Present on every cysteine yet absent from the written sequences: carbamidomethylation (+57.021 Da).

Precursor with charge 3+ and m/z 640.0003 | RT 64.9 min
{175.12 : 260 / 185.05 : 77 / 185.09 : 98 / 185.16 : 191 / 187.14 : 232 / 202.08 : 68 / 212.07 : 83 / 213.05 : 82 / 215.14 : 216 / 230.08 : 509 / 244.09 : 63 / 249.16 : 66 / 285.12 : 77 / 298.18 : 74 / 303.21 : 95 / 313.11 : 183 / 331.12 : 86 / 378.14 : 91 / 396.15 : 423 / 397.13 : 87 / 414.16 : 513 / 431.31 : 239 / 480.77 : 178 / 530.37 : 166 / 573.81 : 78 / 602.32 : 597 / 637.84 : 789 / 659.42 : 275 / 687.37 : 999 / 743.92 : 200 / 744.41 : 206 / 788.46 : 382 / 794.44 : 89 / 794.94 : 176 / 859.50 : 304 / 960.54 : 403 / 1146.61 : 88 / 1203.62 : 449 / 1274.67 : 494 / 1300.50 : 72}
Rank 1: unknown

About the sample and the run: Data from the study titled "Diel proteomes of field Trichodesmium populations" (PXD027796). Hand-picked colonies rinsed in filtered seawater, collected on 0.2 µm filters and flash frozen; SDS protein extraction, tube-gel trypsin digestion; 4 h C18 nanoLC gradient on a Q Exactive HF, MS1 m/z 380-1280, data-dependent acquisition. Recorded for this sample: organism: Trichodesmium; material: colonies of mixed morphology; setting: open ocean surface, subtropical Atlantic; extract: SDS protein extract, tryptic digest. The enzyme used for digestion was trypsin. The spectra were recorded on Q Exactive HF.